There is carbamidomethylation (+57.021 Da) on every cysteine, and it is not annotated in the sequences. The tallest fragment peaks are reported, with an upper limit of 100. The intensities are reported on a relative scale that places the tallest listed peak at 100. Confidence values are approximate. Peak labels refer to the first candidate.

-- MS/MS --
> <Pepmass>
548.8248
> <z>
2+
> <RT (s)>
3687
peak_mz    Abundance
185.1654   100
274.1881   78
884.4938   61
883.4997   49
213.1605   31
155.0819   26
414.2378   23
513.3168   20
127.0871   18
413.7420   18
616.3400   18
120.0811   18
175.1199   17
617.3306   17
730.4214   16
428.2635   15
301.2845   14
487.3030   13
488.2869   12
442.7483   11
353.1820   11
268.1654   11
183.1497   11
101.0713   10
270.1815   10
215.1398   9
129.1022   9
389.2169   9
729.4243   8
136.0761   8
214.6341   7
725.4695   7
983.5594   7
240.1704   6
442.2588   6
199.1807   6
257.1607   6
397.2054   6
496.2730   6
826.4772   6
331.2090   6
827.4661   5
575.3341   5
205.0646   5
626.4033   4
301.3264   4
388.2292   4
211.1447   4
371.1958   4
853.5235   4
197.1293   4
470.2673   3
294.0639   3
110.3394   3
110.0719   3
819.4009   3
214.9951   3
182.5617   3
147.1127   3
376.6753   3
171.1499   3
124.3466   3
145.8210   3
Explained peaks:
175.1199  y1 +R
274.1881  y2 +V
389.2169  y3 +N[Deamidated]
488.2869  y4 +V
617.3306  y5 +E
730.4214  y6 +L
827.4661  y7 +P
414.2378  y7++
884.4938  y8 +G
442.7483  y8++
983.5594  y9 +V
213.1605  b2 +IV
270.1815  b3 +G
257.1607  y2-NH3
185.1654  a2
127.0871  internal-GP-CO
155.0819  internal-GP
183.1497  internal-PL-CO
211.1447  internal-PL
268.1654  internal-GPL
Sequence: IVGPLEVN[Deamidated]VR
P(correct): 0.99
Mods: deamidation on N8 | Calculated mass: 1095.6288 Da | Precursor mass error: +5.7 ppm | Matched intensity: 58% | Species: Homo sapiens | Precursor neutral mass: 1095.635 Da

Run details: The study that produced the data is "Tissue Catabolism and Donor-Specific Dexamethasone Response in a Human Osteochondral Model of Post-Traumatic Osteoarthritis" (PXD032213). Sampled organism(s): Homo sapiens. Recorded for this sample: material: articular cartilage; clinical group: normal (Collins grade 0-1); treatment: no treatment; time: 21 days culture; medium: low-glucose phenol red-free DMEM. The digest was prepared with trypsin. Fragmentation was carried out by HCD, with Q Exactive HF-X as the instrument.